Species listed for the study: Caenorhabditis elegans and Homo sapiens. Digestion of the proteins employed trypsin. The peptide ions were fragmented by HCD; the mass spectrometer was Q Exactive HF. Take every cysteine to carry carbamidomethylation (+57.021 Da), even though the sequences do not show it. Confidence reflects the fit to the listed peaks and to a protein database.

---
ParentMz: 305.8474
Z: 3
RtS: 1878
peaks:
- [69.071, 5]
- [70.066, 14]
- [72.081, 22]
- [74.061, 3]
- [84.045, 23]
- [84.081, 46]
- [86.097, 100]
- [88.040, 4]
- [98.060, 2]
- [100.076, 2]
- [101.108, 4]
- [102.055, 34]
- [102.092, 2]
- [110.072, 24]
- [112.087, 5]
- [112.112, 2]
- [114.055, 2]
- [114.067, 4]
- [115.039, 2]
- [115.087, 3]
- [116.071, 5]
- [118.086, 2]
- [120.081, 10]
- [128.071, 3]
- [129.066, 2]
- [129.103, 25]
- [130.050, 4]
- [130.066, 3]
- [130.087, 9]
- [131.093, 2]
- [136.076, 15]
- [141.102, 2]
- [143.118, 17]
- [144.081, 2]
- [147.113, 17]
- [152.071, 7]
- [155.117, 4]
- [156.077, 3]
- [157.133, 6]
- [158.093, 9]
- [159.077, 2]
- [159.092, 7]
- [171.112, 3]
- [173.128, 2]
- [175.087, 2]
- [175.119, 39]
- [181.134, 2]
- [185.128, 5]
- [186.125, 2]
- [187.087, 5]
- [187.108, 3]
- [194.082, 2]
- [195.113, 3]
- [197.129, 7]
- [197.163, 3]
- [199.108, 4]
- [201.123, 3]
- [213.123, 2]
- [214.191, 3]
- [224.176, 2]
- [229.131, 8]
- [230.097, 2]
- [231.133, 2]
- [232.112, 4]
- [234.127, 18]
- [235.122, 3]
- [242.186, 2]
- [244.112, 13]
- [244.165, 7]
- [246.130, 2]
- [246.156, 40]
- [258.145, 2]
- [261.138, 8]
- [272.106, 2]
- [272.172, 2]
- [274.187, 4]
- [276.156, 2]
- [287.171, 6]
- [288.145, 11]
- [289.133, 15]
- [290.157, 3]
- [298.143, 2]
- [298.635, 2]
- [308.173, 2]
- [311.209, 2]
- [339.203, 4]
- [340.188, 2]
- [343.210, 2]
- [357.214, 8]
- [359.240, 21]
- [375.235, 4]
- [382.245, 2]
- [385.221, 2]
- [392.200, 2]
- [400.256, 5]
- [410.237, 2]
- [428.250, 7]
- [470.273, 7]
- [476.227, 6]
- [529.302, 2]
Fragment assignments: 175.119 -> y1, 246.156 -> y2, 359.240 -> y3, 242.186 -> b2, 357.214 -> b3, 428.250 -> b4, 158.093 -> y1-NH3, 229.131 -> y2-NH3, 470.273 -> y4-H2O, 224.176 -> b2-H2O, 339.203 -> b3-H2O, 340.188 -> b3-NH3, 410.237 -> b4-H2O, 101.108 -> a1, 214.191 -> a2, 400.256 -> a4, 84.045 -> imm. E-H2O, 84.081 -> imm. K-NH3, 86.097 -> imm. L/I, 88.040 -> imm. D, 102.055 -> imm. E, 112.087 -> imm. R-NH3
Best match: KLDAELAR
Estimated probability: 0.98
Molecular formula: C39H70N12O13
Theoretical neutral mass: 914.5185 Da
Precursor mass error: +2.0 ppm
Matched intensity: 48%
Cleavages seen: 6 of 7
Measured neutral mass: 914.520 Da
Stretches of unproven order: K1-L2